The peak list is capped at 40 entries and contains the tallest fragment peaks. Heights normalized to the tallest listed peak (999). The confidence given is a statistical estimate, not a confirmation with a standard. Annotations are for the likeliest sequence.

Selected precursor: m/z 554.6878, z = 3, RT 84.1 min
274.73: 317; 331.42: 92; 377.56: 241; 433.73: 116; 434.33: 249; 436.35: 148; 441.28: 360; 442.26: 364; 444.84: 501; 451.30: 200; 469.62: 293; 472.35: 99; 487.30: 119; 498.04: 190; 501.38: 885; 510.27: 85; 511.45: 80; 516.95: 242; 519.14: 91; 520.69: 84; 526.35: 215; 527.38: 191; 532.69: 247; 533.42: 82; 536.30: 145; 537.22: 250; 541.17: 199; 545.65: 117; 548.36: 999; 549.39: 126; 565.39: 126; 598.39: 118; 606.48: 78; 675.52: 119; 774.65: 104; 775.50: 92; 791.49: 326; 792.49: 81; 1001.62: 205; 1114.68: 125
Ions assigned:
| m/z | ion |
|---|---|
| 451.30 | y1 |
| 548.36 | y2 |
| 274.73 | y2^2+ |
| 331.42 | y3^2+ |
| 774.65 | y4 |
| 436.35 | y5^2+ |
| 565.39 | b2 |
| 791.49 | b4 |
| 444.84 | b5^2+ |
| 1001.62 | b6 |
| 1114.68 | b7 |
| 606.48 | b8^2+ |
| 434.33 | y1-17 |
| 792.49 | b4 M+1 |
Top hit: (+304.21)-LFPEPLLPK(+304.21) (99%)
Error: +0.2 ppm
Matched intensity: 41%
Bonds covered: 6 of 8
Protein match: [F-actin]-monooxygenase MICAL3 (MICAL3, Q7RTP6)
Location: 1197-1205
Taxon: Homo sapiens
Precursor neutral mass: 1661.042 Da
Order taken from the database: L1-F2, P3-E4

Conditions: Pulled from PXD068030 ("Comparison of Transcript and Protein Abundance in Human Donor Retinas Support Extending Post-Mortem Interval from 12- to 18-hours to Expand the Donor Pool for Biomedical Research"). The sample was sourced from Homo sapiens. Conditions of this sample: material: retina (macular punch inferior to fovea); mixed in multiplex: post-mortem interval 12 h and 18 h, 7 donors; fraction: high pH fraction 33% acetonitrile. The digest was prepared with trypsin. Peptides were fragmented with CID and the spectra were recorded on Orbitrap Eclipse. Low-resolution MS/MS; allow 0.5 m/z on fragment masses.